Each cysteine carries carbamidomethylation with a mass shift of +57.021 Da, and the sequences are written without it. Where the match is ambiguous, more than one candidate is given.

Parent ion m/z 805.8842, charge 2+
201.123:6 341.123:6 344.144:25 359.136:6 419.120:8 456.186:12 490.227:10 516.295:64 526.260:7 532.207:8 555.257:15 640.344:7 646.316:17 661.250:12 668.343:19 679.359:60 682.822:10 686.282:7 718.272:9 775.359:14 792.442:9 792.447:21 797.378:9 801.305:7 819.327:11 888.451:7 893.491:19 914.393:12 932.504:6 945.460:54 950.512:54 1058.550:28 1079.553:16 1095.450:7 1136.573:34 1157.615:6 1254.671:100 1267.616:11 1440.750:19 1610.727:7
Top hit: DIDMGEGTIYPLMR, near certain, 99%
Molecular formula: C69H111N17O23S2
Calculated mass: 1609.7480 Da
Precursor mass error: +3.6 ppm
Backbone bonds with an ion: 8 of 13
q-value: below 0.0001
Organism: Caulobacter vibrioides
Peaks accounted for: y4 at 516.295, y5 at 679.359, y6 at 792.442, y7 at 893.491, y8 at 950.512, y9 at 1079.553, y10 at 1136.573, y11 at 1267.616, b3 at 344.144, b5 at 532.207, b6 at 661.250, b7 at 718.272, y8-H2O at 932.504, y12-H2O^2+ at 682.822, b8-H2O at 801.305, b9-H2O at 914.393, a2 at 201.123

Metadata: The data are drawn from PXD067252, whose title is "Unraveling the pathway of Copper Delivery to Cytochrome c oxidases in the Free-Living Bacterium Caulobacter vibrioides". This sample is of Caulobacter vibrioides NA1000 origin. Recorded for this sample: strain: NA1000; material: whole cells. Proteins were digested with trypsin. MS/MS acquired on timsTOF Pro.